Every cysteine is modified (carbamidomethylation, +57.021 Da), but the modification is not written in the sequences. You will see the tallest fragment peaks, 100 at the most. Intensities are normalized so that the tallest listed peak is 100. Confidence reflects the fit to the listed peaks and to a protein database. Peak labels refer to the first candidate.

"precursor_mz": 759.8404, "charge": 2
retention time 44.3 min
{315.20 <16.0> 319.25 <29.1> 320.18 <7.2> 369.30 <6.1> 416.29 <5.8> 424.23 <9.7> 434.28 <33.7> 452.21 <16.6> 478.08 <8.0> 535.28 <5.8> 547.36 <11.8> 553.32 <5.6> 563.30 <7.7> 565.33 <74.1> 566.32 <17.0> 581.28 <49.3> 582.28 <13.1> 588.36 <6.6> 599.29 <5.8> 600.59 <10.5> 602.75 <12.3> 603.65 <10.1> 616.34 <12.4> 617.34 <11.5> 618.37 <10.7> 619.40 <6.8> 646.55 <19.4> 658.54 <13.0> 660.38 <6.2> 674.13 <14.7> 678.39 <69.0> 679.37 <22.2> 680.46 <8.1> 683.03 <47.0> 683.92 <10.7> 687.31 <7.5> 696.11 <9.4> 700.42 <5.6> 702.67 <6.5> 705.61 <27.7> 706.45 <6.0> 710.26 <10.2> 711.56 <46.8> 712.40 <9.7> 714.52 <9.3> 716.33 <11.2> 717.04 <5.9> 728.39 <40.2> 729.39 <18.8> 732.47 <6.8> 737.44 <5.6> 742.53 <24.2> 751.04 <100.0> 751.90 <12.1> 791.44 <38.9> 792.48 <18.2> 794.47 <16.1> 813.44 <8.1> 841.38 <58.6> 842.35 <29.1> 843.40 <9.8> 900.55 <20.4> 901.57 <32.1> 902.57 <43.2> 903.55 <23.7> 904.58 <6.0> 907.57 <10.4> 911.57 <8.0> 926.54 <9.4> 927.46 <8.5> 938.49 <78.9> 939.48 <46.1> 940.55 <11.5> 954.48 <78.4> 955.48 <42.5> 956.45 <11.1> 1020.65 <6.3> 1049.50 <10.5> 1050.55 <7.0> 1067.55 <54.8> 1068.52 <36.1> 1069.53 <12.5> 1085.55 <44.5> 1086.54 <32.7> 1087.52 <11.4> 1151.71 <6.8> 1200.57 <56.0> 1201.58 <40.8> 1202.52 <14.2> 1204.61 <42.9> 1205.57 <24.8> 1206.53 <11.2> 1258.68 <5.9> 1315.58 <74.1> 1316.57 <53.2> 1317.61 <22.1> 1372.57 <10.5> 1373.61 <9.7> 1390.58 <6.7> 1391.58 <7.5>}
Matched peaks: 751.04 p-H2O++, 938.49 y8, 954.48 b8, 565.33 y5, 1315.58 b11, 678.39 y6, 841.38 b7, 1200.57 b10, 1067.55 y9, 1316.57 b11 iso1, 581.28 b5, 683.03 y11++, 711.56 y12++, 939.48 y8 iso1, 1085.55 b9, 1204.61 y10, 955.48 b8 iso1, 1201.58 b10 iso1, 728.39 b6, 791.44 y7, 1068.52 y9 iso1, 434.28 y4, 1086.54 b9 iso1, 319.25 y3, 842.35 b7 iso1, 1205.57 y10 iso1, 679.37 y6 iso1, 729.39 b6 iso1, 792.48 y7 iso1, 566.32 y5 iso1, 452.21 b4, 315.20 b3, 582.28 b5 iso1, 1049.50 y9-H2O, 1372.57 b12, 710.26 b6-H2O, 1373.61 b12 iso1, 424.23 a4, 926.54 a8, 813.44 a7, 563.30 b5-H2O, 660.38 y6-H2O, 416.29 y4-H2O, 700.42 a6, 553.32 a5
Sequence: PGCHEFLLMDDGK
Reliability: 99%
Alternative assignments: none close
Mods: only the fixed ones | Molecular formula: C65H99N17O21S2 | Precursor error: +1.3 ppm

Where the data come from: The biological source of the sample is Chlamydomonas reinhardtii. Recorded for this sample: run type: fraction series; material: whole cells; fraction: 50. The peptides come from proteins digested with trypsin. Peptides were fragmented with CID. Fragment masses are of low resolution, good to about 0.5 m/z.